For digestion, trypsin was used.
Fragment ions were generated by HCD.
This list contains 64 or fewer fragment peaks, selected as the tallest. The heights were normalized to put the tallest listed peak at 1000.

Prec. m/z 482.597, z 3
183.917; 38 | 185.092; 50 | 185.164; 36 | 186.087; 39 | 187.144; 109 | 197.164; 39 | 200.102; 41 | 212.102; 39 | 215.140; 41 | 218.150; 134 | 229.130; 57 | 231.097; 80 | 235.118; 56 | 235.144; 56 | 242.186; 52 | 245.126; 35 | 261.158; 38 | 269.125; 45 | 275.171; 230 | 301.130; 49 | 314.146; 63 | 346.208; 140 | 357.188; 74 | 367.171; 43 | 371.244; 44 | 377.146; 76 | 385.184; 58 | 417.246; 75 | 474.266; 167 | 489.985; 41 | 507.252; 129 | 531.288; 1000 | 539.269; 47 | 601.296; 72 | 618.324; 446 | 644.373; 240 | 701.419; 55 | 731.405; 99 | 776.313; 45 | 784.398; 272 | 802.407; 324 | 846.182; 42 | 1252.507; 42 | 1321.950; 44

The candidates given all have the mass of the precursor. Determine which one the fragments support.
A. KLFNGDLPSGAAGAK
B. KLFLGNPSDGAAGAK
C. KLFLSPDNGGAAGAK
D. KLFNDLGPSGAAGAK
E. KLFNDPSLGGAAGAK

The peptide is KLFNDPSLGGAAGAK (E). Matches among the b and y ions: 6 for A, 6 for B, 7 for C, 8 for D and 11 for E.

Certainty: firm, 99%
What each peak is: 218.15 y2, 275.17 y3, 346.21 y4, 417.25 y5, 474.27 y6, 531.29 y7, 644.37 y8, 731.41 y9, 242.19 b2, 618.32 b5, 802.41 b7, 371.24 b3-H2O, 601.30 b5-NH3, 784.40 b7-H2O, 185.09 int PS, 186.09 int GGA, 200.10 int GAA, 261.16 int LF, 377.15 int FND